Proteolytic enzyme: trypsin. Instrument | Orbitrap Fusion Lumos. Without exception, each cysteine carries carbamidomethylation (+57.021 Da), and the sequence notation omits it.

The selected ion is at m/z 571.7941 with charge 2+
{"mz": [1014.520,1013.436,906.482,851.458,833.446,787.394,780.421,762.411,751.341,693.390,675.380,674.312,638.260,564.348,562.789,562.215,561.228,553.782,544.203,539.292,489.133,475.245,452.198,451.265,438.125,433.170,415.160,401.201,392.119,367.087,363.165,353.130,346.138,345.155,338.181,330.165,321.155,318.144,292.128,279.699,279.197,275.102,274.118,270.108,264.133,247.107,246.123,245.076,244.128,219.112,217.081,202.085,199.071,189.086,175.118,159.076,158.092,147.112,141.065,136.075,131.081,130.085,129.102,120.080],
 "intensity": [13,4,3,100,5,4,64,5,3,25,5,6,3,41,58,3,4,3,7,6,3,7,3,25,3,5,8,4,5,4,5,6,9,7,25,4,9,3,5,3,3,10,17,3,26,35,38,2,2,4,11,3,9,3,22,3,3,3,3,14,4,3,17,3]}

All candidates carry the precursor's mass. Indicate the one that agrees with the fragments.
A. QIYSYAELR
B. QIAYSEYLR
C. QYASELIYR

C fits best.

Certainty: very strong, 99%
Interpreted peaks:
mz,ion
175.118,y1
338.181,y2
451.265,y3
564.348,y4
693.390,y5
780.421,y6
851.458,y7
1014.520,y8
292.128,b2
363.165,b3
158.092,y1-NH3
321.155,y2-NH3
675.380,y5-H2O
762.411,y6-H2O
833.446,y7-H2O
274.118,b2-H2O
275.102,b2-NH3
345.155,b3-H2O
346.138,b3-NH3
433.170,b4-NH3
561.228,b5-H2O
562.215,b5-NH3
674.312,b6-H2O
787.394,b7-H2O
264.133,a2
562.789,precursor-H2O++
131.081,AS-CO internal
141.065,AS-H2O internal
159.076,AS internal
189.086,SE-CO internal
199.071,SE-H2O internal
217.081,SE internal
330.165,SEL internal
401.201,ASEL internal
136.075,Y immonium